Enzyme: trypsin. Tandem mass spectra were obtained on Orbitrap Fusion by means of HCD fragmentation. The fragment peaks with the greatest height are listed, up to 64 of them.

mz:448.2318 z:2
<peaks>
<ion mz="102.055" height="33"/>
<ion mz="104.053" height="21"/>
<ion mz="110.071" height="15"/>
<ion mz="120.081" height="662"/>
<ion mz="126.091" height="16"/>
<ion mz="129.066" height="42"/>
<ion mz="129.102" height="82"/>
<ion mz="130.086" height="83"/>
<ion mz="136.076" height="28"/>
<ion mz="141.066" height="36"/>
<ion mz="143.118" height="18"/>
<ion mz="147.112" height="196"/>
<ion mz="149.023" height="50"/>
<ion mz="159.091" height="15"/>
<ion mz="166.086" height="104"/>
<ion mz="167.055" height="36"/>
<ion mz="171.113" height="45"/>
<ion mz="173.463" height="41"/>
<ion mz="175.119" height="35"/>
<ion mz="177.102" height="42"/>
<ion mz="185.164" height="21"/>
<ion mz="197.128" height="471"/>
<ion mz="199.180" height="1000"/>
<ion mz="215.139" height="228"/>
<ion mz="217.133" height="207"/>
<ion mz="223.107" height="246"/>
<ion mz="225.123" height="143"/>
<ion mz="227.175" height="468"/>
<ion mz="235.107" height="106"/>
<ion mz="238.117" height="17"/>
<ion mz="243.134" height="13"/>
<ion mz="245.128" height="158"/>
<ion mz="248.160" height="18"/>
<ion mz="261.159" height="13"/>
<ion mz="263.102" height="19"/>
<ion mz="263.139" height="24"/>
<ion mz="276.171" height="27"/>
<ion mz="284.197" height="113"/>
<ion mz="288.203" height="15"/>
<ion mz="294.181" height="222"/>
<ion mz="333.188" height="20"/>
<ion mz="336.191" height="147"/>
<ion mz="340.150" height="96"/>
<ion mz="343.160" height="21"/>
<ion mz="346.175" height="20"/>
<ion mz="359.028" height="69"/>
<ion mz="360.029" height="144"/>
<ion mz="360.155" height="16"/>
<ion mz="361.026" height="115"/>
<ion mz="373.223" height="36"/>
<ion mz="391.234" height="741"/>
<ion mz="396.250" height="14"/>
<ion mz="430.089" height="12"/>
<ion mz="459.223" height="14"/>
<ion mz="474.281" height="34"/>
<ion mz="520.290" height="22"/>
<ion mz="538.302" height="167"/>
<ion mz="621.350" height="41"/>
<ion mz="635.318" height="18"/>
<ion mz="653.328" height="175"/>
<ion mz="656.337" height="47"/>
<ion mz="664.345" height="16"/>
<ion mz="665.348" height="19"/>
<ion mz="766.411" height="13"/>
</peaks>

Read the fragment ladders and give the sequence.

The 2+ precursor at m/z 448.2318 corresponds to a neutral mass of 894.449 Da.

The y-ion series, read from the C-terminus, with a start of 19.018 (water plus a proton):
y1 147.112: +128.094 = K
y2 294.181: +147.069 = F
y3 391.234: +97.053 = P
y4 538.302: +147.068 = F
y5 653.328: +115.026 = D
y6 766.411: +113.083 = L/I
Remaining mass between the last y ion and MH+: 129.05 = E

Peptide matched to the spectrum: ELDFPFK, computed mass 894.449 Da. Note that the steps do not separate L from I.

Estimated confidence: firm
Peak labels: y1 147.112; y2 294.181; y3 391.234; y4 538.302; y5 653.328; y6 766.411; b2 243.134; y1-18 129.102; y1-17 130.086; y2-18 276.171; y3-18 373.223; y4-18 520.290; y5-18 635.318; b2-18 225.123; b3-18 340.150; a1 102.055; a2 215.139; internal DFP 360.155; immonium F 120.081